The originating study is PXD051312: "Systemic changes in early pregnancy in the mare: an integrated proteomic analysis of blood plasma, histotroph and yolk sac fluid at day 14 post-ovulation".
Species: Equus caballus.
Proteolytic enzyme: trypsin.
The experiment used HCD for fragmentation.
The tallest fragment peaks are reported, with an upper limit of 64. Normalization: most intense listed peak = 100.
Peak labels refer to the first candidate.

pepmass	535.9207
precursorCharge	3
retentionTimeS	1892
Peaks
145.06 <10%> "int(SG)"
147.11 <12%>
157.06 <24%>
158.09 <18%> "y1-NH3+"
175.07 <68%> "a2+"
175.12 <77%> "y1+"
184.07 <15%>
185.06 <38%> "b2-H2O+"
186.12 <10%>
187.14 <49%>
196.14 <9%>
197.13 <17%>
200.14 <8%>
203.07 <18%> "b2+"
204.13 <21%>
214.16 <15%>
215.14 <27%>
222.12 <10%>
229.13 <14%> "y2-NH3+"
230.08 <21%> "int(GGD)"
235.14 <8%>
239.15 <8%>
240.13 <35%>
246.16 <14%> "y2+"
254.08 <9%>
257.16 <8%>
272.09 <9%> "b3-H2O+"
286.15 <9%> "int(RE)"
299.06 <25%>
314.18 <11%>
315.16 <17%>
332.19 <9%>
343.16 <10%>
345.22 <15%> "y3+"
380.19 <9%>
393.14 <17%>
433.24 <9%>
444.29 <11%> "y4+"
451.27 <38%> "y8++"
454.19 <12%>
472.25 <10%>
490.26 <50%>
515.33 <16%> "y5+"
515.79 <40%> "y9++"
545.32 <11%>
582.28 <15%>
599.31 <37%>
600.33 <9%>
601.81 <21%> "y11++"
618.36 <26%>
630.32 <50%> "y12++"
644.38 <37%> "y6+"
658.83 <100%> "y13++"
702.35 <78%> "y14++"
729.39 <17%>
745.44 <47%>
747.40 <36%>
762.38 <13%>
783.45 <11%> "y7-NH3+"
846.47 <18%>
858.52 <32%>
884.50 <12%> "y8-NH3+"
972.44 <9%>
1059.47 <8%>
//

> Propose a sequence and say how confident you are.
1) DSSGGGDETREAVVAR | 99%
Likely also present: KQINDYVEKGTQGK (3+), giving y1+ 147.11, y2+ 204.13, b2+ 257.16, y3+ 332.19, y4+ 433.24, y5+ 490.26, b5+ 599.31, y6+ 618.36, y7+ 747.40, b6+ 762.38, y8+ 846.47